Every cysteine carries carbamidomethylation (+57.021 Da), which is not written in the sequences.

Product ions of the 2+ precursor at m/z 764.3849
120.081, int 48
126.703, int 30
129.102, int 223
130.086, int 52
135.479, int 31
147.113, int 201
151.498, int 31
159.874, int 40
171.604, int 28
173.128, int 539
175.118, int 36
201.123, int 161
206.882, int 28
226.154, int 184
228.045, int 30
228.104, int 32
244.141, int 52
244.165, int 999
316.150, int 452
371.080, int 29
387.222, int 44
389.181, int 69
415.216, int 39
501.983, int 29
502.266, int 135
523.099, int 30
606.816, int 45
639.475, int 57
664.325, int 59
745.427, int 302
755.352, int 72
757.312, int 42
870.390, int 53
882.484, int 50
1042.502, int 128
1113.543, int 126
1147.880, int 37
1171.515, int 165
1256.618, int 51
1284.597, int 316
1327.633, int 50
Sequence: SIDVACHPGYALPK
Reliability: very strong
Formula: C68H106N18O20S
Mass error: +0.1 ppm
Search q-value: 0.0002
Protein: Complement factor H (CFH, P08603)
Location: 411-424
Stretches of unproven order: S1-I2, P8-A11
Ions assigned:
120.081, int 48 ?
126.703, int 30 ?
129.102, int 223 y1-H2O
130.086, int 52 y1-NH3
135.479, int 31 ?
147.113, int 201 y1
151.498, int 31 ?
159.874, int 40 ?
171.604, int 28 ?
173.128, int 539 a2
175.118, int 36 ?
201.123, int 161 b2
206.882, int 28 ?
226.154, int 184 y2-H2O
228.045, int 30 ?
228.104, int 32 ?
244.141, int 52 ?
244.165, int 999 y2
316.150, int 452 b3
371.080, int 29 ?
387.222, int 44 a4
389.181, int 69 int(PGYA)
415.216, int 39 b4
501.983, int 29 ?
502.266, int 135 int(PGYAL)
523.099, int 30 ?
606.816, int 45 y11^2
639.475, int 57 ?
664.325, int 59 y12^2
745.427, int 302 y7
755.352, int 72 ?
757.312, int 42 ?
870.390, int 53 ?
882.484, int 50 y8
1042.502, int 128 y9
1113.543, int 126 y10
1147.880, int 37 ?
1171.515, int 165 b11
1256.618, int 51 ?
1284.597, int 316 b12
1327.633, int 50 y12

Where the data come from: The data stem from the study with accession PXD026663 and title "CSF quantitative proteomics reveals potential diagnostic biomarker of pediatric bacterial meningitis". organism=Homo sapiens. Recorded for this sample: material: cerebrospinal fluid. Digestion of the proteins employed trypsin. The mass spectrometer was Q Exactive. These are deconvoluted peaks, so an ion of higher charge, the precursor included, can appear at its 1+ m/z.